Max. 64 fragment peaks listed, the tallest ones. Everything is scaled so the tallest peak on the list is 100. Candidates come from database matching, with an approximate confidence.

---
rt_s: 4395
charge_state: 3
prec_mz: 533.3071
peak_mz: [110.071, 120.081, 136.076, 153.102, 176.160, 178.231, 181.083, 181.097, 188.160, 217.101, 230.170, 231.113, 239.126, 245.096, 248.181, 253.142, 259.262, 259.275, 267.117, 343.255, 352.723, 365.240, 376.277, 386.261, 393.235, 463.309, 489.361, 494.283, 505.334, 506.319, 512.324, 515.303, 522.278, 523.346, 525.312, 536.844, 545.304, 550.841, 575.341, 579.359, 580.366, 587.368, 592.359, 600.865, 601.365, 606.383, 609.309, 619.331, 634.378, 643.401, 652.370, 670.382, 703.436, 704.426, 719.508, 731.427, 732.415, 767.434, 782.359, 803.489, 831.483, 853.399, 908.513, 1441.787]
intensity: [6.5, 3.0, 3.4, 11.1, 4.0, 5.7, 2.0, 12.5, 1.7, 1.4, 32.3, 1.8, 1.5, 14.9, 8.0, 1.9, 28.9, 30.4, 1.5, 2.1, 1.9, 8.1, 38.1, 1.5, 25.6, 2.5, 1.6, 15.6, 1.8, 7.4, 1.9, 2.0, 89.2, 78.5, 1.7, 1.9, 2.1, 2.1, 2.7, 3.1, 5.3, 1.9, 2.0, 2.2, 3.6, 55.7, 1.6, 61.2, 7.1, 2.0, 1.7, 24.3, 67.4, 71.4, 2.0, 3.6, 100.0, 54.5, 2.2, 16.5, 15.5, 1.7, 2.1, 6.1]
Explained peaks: 376.28 is y1, 523.35 is y2, 670.38 is y3, 767.43 is y4, 393.24 is b1, 522.28 is b2, 619.33 is b3, 732.42 is b4, 831.48 is b5, 505.33 is y2-H2O, 506.32 is y2-NH3, 606.38 is y3-CH4SO, 652.37 is y3-H2O, 703.44 is y4-CH4SO, 365.24 is a1, 494.28 is a2, 803.49 is a5, 217.10 is internal PM[Oxidation]-CO, 245.10 is internal PM[Oxidation], 120.08 is Imm-F, 136.08 is Imm-Y, 230.17 is cleaved tag
Proposed peptide: [TMT6plex]-YEPLVPM[Oxidation]FK[TMT6plex] - 0.99
Elemental formula: C71[13C]8H122N12[15N]2O18S | Theoretical neutral mass: 1596.8991 Da | Bond coverage: 8 of 8 | Source protein: Ribonuclease R (rnr, O32231) | Protein's organism: Bacillus subtilis | Order not fixed by the main ion series: none

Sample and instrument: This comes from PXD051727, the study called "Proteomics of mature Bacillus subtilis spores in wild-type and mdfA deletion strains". Species sampled: Bacillus subtilis PY79. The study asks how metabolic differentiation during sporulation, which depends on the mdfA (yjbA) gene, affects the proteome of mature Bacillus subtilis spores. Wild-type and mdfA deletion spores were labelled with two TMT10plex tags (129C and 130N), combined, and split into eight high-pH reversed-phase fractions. Recorded for this sample: strain: PY79; material: mature spores; extract: high pH reversed-phase peptide fraction; fraction: 5. Peptides were generated by digestion with trypsin. Recorded on Orbitrap Fusion.